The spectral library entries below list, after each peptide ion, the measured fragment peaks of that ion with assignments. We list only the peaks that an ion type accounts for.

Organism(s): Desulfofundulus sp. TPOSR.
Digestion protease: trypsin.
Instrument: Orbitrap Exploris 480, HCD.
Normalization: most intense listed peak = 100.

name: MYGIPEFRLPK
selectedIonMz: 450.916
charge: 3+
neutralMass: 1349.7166
peak_list:
  - [1056.627, 1, "y9"]
  - [886.519, 59, "y7"]
  - [869.492, 2, "y7-NH3"]
  - [789.467, 13, "y6"]
  - [771.453, 2, "y6-H2O"]
  - [660.422, 17, "y5"]
  - [643.362, 6, "int. PEFRL"]
  - [610.353, 5, "y10^2+"]
  - [530.274, 4, "int. PEFR"]
  - [528.815, 4, "y9^2+"]
  - [513.350, 2, "y4"]
  - [500.305, 3, "y8^2+"]
  - [443.763, 100, "y7^2+"]
  - [435.253, 6, "y7-NH3^2+"]
  - [434.757, 4, "y7-H2O^2+"]
  - [352.136, 5, "b3"]
  - [334.177, 2, "int. YGI"]
  - [330.715, 3, "y5^2+"]
  - [295.113, 4, "b2"]
  - [267.118, 40, "a2"]
  - [244.166, 6, "y2"]
  - [227.104, 5, "int. PE"]
  - [226.156, 1, "y2-H2O"]
  - [221.093, 7, "int. YG"]
  - [199.109, 4, "int. PE-CO"]
  - [193.098, 1, "int. YG-CO"]
  - [171.114, 2, "int. GI"]
  - [143.119, 19, "int. GI-CO"]
  - [136.076, 13, "Imm-Y"]
  - [129.103, 3, "y1-H2O"]
  - [104.053, 38, "Imm-M"]
Chance of being right: 0.99

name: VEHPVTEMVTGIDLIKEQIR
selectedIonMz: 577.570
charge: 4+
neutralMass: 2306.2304
peak_list:
  - [1014.606, 19, "y8"]
  - [923.440, 31, "b8"]
  - [899.576, 13, "y7"]
  - [792.393, 47, "b7"]
  - [786.491, 19, "y6"]
  - [774.385, 16, "b7-H2O"]
  - [758.936, 9, "y13^2+ iso1"]
  - [758.430, 8, "y13^2+"]
  - [692.918, 34, "y12^2+"]
  - [683.917, 5, "y12-H2O^2+"]
  - [673.405, 39, "y5"]
  - [645.340, 8, "b6-H2O"]
  - [643.380, 100, "y11^2+"]
  - [592.856, 59, "y10^2+"]
  - [564.346, 11, "y9^2+"]
  - [562.308, 11, "b5"]
  - [545.308, 16, "y4"]
  - [507.804, 25, "y8^2+"]
  - [416.269, 5, "y3"]
  - [387.192, 12, "int. TGID"]
  - [366.179, 16, "b3"]
  - [323.173, 6, "b6-H2O^2+"]
  - [286.143, 8, "int. GID"]
  - [229.120, 18, "b2"]
  - [201.125, 22, "a2"]
  - [175.122, 5, "y1"]
  - [104.054, 34, "Imm-M"]
  - [102.056, 15, "Imm-E"]
Chance of being right: 0.99